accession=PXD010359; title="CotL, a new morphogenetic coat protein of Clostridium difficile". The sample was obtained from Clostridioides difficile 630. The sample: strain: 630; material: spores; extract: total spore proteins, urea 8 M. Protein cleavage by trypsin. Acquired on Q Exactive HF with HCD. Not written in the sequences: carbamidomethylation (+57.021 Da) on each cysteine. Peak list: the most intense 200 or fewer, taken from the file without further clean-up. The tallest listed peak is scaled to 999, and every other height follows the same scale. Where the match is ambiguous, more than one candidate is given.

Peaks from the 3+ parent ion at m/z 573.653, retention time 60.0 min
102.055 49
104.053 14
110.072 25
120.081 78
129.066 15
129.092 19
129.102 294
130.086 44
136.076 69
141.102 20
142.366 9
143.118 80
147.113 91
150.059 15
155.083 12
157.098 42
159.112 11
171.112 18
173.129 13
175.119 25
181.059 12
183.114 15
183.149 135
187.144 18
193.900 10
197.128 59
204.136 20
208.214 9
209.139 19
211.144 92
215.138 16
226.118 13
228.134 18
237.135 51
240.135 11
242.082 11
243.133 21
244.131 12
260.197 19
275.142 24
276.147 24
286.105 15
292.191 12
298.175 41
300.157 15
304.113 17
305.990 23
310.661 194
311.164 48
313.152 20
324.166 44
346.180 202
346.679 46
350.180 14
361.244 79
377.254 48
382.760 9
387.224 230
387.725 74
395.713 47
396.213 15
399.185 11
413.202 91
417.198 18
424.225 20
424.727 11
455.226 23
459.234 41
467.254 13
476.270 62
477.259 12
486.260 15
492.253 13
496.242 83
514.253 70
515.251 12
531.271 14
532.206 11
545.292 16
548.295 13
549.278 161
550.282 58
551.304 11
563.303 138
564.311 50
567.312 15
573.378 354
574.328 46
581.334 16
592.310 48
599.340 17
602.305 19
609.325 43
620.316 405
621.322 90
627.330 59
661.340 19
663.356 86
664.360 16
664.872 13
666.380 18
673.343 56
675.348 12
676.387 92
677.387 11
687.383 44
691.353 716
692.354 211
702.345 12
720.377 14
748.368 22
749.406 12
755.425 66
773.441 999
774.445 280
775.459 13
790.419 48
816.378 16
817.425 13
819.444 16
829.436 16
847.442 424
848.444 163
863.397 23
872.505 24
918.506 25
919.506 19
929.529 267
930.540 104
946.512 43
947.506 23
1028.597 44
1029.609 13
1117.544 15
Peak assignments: {"773.441": "y7", "691.353": "b8", "847.442": "b10", "620.316": "b7", "129.102": "y1-H2O", "774.445": "y7 iso1", "929.529": "y9", "387.224": "y7^2+", "692.354": "b8 iso1", "346.180": "b8^2+", "310.661": "b7^2+", "848.444": "b10 iso1", "549.278": "b6", "563.303": "y5", "183.149": "internal-PL-CO", "930.540": "y9 iso1", "211.144": "internal-PL", "676.387": "y6", "147.113": "y1", "413.202": "internal-PLSD", "621.322": "b7 iso1", "663.356": "a8", "143.118": "internal-AV-CO", "361.244": "y3", "387.725": "y7^2+ iso1", "514.253": "internal-PLSDT", "755.425": "y7-H2O", "476.270": "y4", "627.330": "internal-PLSDTL", "197.128": "internal-VP", "550.282": "b6 iso1", "673.343": "b8-H2O", "237.135": "b2", "564.311": "y5 iso1", "311.164": "b7^2+ iso1", "790.419": "b9", "395.713": "b9^2+", "346.679": "b8^2+ iso1", "130.086": "y1-NH3", "324.166": "b3", "1028.597": "y10", "946.512": "b11", "157.098": "internal-VG", "298.175": "internal-PLS", "110.072": "imm. H", "872.505": "y8", "275.142": "b6^2+", "313.152": "internal-SPAG", "424.225": "b10^2+", "260.197": "y2", "602.305": "b7-H2O", "209.139": "a2", "228.134": "internal-AVG", "417.198": "internal-LSDT", "187.144": "internal-TL-CO", "171.112": "internal-AV", "304.113": "internal-SDT", "664.360": "a8 iso1", "819.444": "a10", "829.436": "b10-H2O", "545.292": "y5-H2O", "215.138": "internal-TL", "286.105": "internal-SDT-H2O", "396.213": "b9^2+ iso1", "129.066": "internal-AG", "531.271": "b6-H2O", "1029.609": "y10 iso1", "226.118": "internal-PAG", "492.253": "b5", "515.251": "internal-PLSDT iso1", "424.727": "b10^2+ iso1", "677.387": "y6 iso1"}
Best match: HVSPAGAAVGVPLSDTLK
Confidence: almost certain
Elemental formula: C76H127N21O24 | Calculated mass: 1717.9363 Da | Explained intensity: 81% | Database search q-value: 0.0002 | Protein's organism: Clostridioides difficile | Neutral mass: 1717.937 Da | Residues the ladder does not order: H1-V2, P4-A5